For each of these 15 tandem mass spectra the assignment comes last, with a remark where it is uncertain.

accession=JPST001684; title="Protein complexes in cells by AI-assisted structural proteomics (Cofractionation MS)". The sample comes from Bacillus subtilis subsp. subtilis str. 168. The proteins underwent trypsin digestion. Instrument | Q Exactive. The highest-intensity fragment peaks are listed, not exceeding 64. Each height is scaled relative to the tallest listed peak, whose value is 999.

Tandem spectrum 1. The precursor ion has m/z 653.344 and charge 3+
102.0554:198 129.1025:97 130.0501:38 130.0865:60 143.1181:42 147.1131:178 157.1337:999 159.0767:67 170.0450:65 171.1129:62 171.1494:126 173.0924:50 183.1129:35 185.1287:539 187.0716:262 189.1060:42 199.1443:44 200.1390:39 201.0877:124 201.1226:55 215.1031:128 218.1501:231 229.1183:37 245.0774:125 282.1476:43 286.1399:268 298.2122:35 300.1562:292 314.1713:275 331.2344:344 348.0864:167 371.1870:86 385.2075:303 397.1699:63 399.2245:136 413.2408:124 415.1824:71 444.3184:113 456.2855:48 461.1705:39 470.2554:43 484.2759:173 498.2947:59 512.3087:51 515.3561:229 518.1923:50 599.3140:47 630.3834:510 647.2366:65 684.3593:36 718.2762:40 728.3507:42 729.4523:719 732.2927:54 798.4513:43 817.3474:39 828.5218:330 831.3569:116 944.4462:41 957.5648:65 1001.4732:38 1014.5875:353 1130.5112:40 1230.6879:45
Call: AIEAVDECLGEVVDAILAK, probability 90%
Assignments: 157.1337 = a2; 729.4523 = y7; 185.1287 = b2; 630.3834 = y6; 1014.5875 = y10; 331.2344 = y3; 828.5218 = y8; 385.2075 = b4; 300.1562 = internal EAV; 314.1713 = b3; 286.1399 = internal AVD; 187.0716 = internal GE; 218.1501 = y2; 515.3561 = y5; 102.0554 = E immonium; 147.1131 = y1; 484.2759 = b5; 348.0864 = internal DEC; 399.2245 = internal LGEV; 215.1031 = internal VD; 171.1494 = internal VV-28; 245.0774 = internal DE; 201.0877 = internal EA; 413.2408 = internal IEAV; 831.3569 = b8; 444.3184 = y4; 129.1025 = y1-18; 415.1824 = internal EAVD; 159.0767 = internal GE-28; 957.5648 = y9; 171.1129 = internal AV; 130.0865 = y1-17; 201.1226 = y2-17; 173.0924 = internal EA-28; 456.2855 = a5; 1230.6879 = y12; 199.1443 = internal VV; 282.1476 = internal EAV-18; 143.1181 = internal AV-28; 728.3507 = b7; 944.4462 = b9; 1130.5112 = b11; 461.1705 = internal DECL; 200.1390 = y2-18; 229.1183 = internal EV; 298.2122 = internal AIL

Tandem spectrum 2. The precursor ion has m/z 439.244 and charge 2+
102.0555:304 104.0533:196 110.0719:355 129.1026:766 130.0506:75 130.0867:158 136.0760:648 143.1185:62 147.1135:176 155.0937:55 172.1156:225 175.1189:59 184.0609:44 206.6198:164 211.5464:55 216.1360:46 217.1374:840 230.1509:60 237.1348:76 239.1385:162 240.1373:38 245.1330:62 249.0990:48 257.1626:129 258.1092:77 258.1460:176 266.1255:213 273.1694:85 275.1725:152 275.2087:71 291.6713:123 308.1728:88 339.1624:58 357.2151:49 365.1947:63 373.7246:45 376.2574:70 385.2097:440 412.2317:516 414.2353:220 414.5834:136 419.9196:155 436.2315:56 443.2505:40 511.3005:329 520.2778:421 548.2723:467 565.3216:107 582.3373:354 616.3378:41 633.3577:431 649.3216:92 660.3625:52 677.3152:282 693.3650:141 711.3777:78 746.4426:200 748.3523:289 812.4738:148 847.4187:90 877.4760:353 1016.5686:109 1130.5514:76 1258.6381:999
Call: MINE[Methyl]TKK, probability 75%; else something unlisted, probability 25%
Assignments: 217.1374 = a2; 129.1026 = y1-18; 633.3577 = y5; 746.4426 = y6; 104.0533 = M immonium; 147.1135 = y1; 130.0867 = y1-17; 275.2087 = y2; 376.2574 = y3; 245.1330 = b2; 373.7246 = y6^2; 616.3378 = y5-17

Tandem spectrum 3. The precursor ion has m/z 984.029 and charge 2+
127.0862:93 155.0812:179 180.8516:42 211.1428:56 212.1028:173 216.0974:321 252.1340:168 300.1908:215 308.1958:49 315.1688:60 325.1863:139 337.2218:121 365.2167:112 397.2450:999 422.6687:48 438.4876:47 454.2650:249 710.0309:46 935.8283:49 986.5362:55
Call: TNVPNIYAIGDIIEGPPLA, probability 90%
Molecular formula: C90H143N21O28
Assignments: 397.2450 = y4; 216.0974 = b2; 454.2650 = y5; 300.1908 = y3; 155.0812 = internal GP; 212.1028 = internal PN; 252.1340 = internal GPP; 325.1863 = internal PNI; 365.2167 = internal GPPL; 127.0862 = internal GP-28; 315.1688 = b3; 211.1428 = internal PL; 986.5362 = b9; 308.1958 = internal PPL

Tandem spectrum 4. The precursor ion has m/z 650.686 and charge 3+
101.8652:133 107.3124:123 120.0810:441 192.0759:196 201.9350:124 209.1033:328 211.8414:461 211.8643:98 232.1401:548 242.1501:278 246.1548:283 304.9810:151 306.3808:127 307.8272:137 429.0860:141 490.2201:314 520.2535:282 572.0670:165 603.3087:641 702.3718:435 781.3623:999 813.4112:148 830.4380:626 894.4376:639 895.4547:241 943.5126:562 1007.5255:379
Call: AHPDVFNILLQVLE[Methyl]DGR, probability 55%; else AHPDVFNILLQVLED[Methyl]GR, probability 30%
Too few site-determining ions to place the modification firmly.
Assignments for the first candidate: 781.3623 = b7; 603.3087 = y5; 894.4376 = b8; 830.4380 = y7; 943.5126 = y8; 232.1401 = y2; 120.0810 = F immonium; 702.3718 = y6; 1007.5255 = b9; 209.1033 = b2; 490.2201 = y4; 520.2535 = b5; 242.1501 = internal LQ; 813.4112 = y7-17

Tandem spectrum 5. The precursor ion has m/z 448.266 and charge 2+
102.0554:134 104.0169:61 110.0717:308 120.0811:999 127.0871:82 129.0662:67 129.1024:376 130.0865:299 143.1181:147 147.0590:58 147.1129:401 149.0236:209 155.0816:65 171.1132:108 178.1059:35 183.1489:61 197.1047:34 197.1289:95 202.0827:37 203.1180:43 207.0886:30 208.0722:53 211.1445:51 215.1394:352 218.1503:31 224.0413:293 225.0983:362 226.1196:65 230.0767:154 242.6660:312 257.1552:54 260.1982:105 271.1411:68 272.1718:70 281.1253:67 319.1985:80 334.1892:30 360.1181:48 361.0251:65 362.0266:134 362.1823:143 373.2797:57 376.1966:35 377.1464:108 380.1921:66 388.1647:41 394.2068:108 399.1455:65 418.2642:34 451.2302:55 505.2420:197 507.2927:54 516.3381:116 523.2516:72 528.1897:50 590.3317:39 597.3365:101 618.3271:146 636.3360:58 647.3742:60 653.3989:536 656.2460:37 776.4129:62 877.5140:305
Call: EIHE[Methyl]LIK, probability 90%
Molecular formula: C41H70N10O12
Assignments: 653.3989 = y5; 147.1129 = y1; 129.1024 = y1-18; 215.1394 = a2; 110.0717 = H immonium; 130.0865 = y1-17; 505.2420 = b4-18; 618.3271 = b5-18; 362.1823 = b3-18; 102.0554 = a1; 516.3381 = y4; 394.2068 = internal IHE[Methyl]; 260.1982 = y2; 523.2516 = b4; 380.1921 = b3; 636.3360 = b5; 373.2797 = y3; 507.2927 = internal IHE[Methyl]L; 376.1966 = internal IHE[Methyl]-18

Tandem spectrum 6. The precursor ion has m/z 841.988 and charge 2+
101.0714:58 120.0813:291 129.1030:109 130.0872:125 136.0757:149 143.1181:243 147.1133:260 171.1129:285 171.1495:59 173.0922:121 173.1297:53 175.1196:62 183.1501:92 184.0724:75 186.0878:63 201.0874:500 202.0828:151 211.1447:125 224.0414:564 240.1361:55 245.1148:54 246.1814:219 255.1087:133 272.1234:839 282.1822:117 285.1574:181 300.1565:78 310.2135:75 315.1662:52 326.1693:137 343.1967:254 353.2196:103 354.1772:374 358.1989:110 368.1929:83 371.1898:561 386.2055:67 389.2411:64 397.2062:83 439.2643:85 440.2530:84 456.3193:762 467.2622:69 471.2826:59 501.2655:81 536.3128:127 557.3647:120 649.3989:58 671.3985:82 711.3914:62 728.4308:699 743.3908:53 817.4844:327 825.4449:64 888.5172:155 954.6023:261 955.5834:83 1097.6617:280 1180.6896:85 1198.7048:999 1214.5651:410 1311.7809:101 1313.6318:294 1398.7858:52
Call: VANSITE[Methyl]LIGNTPIVK, probability 90%
Molecular formula: C75H131N19O24
Assignments: 1198.7048 = y11; 456.3193 = y4; 728.4308 = y7; 354.1772 = b4-18; 171.1129 = b2; 1097.6617 = y10; 954.6023 = y9; 147.1133 = y1; 143.1181 = a2; 246.1814 = y2; 285.1574 = b3; 202.0828 = internal NS; 211.1447 = internal PI; 130.0872 = y1-17; 557.3647 = y5; 358.1989 = internal ITE[Methyl]; 129.1030 = y1-18; 1311.7809 = y12; 183.1501 = internal PI-28; 1180.6896 = y11-18; 671.3985 = y6; 310.2135 = internal PIV; 184.0724 = internal NS-18; 467.2622 = b5-18; 386.2055 = internal ANSI; 825.4449 = b8-17; 186.0878 = internal AN; 471.2826 = internal ITE[Methyl]L; 245.1148 = internal TE[Methyl]; 315.1662 = internal NSI

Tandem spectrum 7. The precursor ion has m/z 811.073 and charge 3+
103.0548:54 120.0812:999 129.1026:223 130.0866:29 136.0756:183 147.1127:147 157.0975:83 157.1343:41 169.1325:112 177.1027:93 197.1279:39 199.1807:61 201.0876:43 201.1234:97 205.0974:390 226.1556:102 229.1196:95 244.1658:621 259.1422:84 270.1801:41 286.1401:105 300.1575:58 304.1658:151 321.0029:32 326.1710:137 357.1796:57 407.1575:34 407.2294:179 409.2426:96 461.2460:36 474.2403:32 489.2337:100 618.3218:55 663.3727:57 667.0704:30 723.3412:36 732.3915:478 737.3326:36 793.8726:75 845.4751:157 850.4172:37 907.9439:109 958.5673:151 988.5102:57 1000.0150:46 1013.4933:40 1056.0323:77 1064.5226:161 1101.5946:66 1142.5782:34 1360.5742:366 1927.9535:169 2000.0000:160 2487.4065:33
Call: FGVEALYQDALDILLPVEYPK with a calcium ion in place of two protons (+37.947 Da) (unlocalised), probability 90%
Assignments: 120.0812 = F immonium; 244.1658 = y2; 732.3915 = y6; 205.0974 = b2; 1360.5742 = b12; 129.1026 = y1-18; 136.0756 = Y immonium; 407.2294 = y3; 1927.9535 = y16; 1064.5226 = y18^2; 845.4751 = y7; 304.1658 = b3; 958.5673 = y8; 147.1127 = y1; 326.1710 = internal PVE; 169.1325 = internal PV-28; 907.9439 = y15^2; 286.1401 = internal GVE; 226.1556 = y2-18; 489.2337 = internal PVEY; 201.1234 = internal VE-28; 229.1196 = internal VE; 177.1027 = a2; 157.0975 = internal GV; 1056.0323 = y18-17^2; 300.1575 = internal VEA; 357.1796 = internal GVEA; 618.3218 = y5-17; 1000.0150 = y17^2; 201.0876 = internal EA; 197.1279 = internal PV; 1142.5782 = y20^2; 130.0866 = y1-17

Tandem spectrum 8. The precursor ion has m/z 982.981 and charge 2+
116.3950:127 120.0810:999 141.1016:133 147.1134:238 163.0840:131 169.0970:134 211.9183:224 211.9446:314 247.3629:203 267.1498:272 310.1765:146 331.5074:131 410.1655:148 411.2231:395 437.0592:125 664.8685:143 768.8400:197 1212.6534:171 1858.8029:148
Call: FFDPAC[+71.0371]GSGNFLIITYK isolated at M+1, probability 65%; else something unlisted, probability 35%
Assignments: 120.0810 = F immonium; 411.2231 = y3; 267.1498 = a2; 147.1134 = y1; 1212.6534 = y11; 410.1655 = b3; 310.1765 = y2; 169.0970 = internal PA; 141.1016 = internal PA-28

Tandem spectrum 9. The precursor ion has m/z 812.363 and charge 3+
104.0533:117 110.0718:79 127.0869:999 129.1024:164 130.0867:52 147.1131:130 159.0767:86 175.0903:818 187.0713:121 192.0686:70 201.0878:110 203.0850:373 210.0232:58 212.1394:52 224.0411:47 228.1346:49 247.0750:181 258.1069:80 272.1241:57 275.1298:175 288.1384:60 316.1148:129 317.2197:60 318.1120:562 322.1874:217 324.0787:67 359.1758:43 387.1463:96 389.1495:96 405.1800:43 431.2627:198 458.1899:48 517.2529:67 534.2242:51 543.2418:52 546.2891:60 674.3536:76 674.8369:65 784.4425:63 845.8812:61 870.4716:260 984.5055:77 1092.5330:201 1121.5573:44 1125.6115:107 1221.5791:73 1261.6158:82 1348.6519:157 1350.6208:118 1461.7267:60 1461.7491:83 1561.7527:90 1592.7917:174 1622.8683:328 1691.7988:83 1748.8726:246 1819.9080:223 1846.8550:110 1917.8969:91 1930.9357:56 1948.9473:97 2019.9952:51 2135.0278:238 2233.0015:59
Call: AMDAEAGVMISAS[Phospho]HNPVQDNGIK, probability 70%; else AMDAEAGVMIS[Phospho]ASHNPVQDNGIK, probability 25%
Too few site-determining ions to place the modification firmly.
Assignments for the first candidate: 175.0903 = a2; 318.1120 = b3; 203.0850 = b2; 870.4716 = y8; 1748.8726 = y17-98; 2135.0278 = y21-98; 1819.9080 = y18-98; 431.2627 = y4; 247.0750 = internal MD; 1592.7917 = y15-98; 129.1024 = y1-18; 1348.6519 = y13-98; 147.1131 = y1; 316.1148 = internal DAE; 187.0713 = internal DA; 104.0533 = M immonium; 1846.8550 = y17; 201.0878 = internal AE; 1948.9473 = y19-98; 389.1495 = b4; 1917.8969 = y18; 159.0767 = internal SA; 1461.7491 = y14-98; 258.1069 = internal EAG; 110.0718 = H immonium; 984.5055 = y9; 674.3536 = y6; 674.8369 = y13-98^2; 845.8812 = y15^2; 317.2197 = y3; 546.2891 = y5; 288.1384 = internal GVM; 2233.0015 = y21; 272.1241 = internal AEA; 130.0867 = y1-17; 2019.9952 = y20-98; 228.1346 = internal VQ; 359.1758 = internal AGVM

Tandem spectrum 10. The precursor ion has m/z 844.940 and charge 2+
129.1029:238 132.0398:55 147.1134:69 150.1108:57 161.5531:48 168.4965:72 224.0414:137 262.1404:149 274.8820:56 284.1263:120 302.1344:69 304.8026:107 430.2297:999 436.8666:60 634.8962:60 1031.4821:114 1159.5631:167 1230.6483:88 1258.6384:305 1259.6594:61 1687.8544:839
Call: IERDTMGEVKVPADK isolated at M+1, probability 90%
Molecular formula: C71H122N20O25S
Assignments: 430.2297 = y4; 1258.6384 = b11; 129.1029 = y1-18; 1159.5631 = b10; 262.1404 = y2; 284.1263 = internal PAD; 1031.4821 = b9; 1230.6483 = a11; 147.1134 = y1

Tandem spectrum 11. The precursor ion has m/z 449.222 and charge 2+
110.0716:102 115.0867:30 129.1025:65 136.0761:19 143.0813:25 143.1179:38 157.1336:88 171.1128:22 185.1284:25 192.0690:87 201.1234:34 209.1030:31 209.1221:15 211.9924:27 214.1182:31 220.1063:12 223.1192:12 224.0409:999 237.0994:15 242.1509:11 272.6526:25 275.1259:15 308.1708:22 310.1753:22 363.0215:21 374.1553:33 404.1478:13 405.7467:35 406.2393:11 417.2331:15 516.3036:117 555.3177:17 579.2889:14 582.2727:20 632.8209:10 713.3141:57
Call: ALME[Methyl]EYK, probability 20%; else ALMEE[Methyl]YK, probability 20%; else something unlisted, probability 60%
Too few site-determining ions to place the modification firmly.
Assignments for the first candidate: 157.1336 = a2; 129.1025 = y1-18; 713.3141 = y5; 185.1284 = b2; 310.1753 = y2; 582.2727 = y4; 136.0761 = Y immonium

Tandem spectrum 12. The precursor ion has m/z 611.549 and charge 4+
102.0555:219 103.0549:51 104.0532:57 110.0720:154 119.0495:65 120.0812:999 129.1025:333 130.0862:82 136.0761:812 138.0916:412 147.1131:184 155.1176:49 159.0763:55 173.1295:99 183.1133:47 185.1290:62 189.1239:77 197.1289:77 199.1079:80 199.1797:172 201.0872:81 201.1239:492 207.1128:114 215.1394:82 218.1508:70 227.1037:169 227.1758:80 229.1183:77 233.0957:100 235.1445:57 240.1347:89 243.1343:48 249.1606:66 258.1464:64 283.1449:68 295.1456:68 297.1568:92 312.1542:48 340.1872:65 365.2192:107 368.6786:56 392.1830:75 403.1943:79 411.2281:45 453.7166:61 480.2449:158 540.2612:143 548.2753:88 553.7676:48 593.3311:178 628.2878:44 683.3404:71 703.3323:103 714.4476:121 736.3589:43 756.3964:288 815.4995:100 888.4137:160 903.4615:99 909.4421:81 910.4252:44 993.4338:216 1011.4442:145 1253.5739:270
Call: HSIHNFC[+71.0371]TIELSSFYLDFAK, probability 90%
Assignments: 120.0812 = F immonium; 136.0761 = Y immonium; 201.1239 = y2-17; 129.1025 = y1-18; 756.3964 = y6; 1253.5739 = b10; 102.0555 = E immonium; 993.4338 = b8-18; 147.1131 = y1; 593.3311 = y5; 480.2449 = y4; 110.0720 = H immonium; 1011.4442 = b8; 365.2192 = y3; 903.4615 = y7; 130.0862 = y1-17; 215.1394 = internal TI; 229.1183 = b4-18^2; 197.1289 = internal TI-18; 392.1830 = internal YLD; 218.1508 = y2; 295.1456 = b5^2; 368.6786 = b6^2; 243.1343 = internal IE; 553.7676 = b9-18^2; 183.1133 = y3^2; 736.3589 = b6

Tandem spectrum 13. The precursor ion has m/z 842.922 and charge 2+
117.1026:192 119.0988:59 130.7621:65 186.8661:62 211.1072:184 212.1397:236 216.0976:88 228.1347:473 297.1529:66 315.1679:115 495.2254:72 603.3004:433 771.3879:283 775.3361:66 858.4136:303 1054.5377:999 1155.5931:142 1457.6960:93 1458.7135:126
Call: VQSTNTPVSPAPSE[Methyl]EK, probability 20%; else VQSTNTPVSPAPSEE[Methyl]K, probability 20%; else something unlisted, probability 60%
Too few site-determining ions to place the modification firmly.
Assignments for the first candidate: 1054.5377 = y10; 228.1347 = b2; 603.3004 = y5; 858.4136 = y8; 771.3879 = y7; 211.1072 = b2-17; 1155.5931 = y11; 315.1679 = b3; 1457.6960 = y14; 216.0976 = internal QS; 297.1529 = b3-18

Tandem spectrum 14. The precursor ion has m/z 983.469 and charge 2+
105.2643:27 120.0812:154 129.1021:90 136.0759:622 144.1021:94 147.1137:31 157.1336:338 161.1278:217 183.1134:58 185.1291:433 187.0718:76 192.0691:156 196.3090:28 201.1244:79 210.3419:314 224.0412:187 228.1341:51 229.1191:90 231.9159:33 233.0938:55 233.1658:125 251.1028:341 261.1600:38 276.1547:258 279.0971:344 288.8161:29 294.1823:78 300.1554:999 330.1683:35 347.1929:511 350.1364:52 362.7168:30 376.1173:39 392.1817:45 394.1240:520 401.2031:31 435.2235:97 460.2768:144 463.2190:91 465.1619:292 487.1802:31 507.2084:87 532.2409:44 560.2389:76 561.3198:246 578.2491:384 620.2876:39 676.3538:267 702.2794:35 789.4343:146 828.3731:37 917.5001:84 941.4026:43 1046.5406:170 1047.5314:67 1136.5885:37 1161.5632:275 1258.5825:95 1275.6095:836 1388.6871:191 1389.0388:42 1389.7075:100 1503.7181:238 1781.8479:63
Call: unknown

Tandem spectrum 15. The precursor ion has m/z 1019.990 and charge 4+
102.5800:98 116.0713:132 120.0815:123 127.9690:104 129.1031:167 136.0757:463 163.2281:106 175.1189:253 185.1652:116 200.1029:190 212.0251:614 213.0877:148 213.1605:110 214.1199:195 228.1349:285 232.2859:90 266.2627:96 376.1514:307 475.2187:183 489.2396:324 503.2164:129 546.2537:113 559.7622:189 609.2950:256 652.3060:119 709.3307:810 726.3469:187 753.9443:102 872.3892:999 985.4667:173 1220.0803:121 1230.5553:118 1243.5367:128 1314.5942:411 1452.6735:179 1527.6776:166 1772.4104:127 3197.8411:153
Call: unidentified